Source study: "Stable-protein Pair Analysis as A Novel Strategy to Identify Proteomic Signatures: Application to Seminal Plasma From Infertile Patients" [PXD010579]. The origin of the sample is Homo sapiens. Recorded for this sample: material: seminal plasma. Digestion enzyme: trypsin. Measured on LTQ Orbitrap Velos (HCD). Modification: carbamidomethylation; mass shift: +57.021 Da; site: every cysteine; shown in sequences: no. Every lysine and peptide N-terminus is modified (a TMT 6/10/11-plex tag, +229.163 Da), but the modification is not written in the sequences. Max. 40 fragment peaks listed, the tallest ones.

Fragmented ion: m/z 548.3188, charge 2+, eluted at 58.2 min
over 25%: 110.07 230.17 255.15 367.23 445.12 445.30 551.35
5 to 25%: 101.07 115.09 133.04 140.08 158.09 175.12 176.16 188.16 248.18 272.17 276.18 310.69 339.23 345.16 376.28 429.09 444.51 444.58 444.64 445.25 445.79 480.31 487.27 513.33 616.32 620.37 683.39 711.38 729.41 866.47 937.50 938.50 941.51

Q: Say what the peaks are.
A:
| m/z | ion |
|---|---|
| 175.12 | y1 +R |
| 272.17 | y2 +P |
| 616.32 | y5 +ACL |
| 729.41 | y6 +L |
| 367.23 | b1 +H |
| 480.31 | b2 +L |
| 551.35 | b3 +A |
| 711.38 | b4 +C |
| 158.09 | y1-NH3 |
| 255.15 | y2-NH3 |
| 339.23 | a1 |
| 683.39 | a4 |
| 345.16 | LAC internal |
| 110.07 | immonium H |
| 133.04 | immonium C(cam) |
| 230.17 | cleaved tag |

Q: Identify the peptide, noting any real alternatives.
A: HLACLPR (99%)

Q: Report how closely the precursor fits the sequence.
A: The theoretical value, m/z 548.3184, yields a relative error of +0.8 ppm.

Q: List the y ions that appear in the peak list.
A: y1, y2, y5 and y6.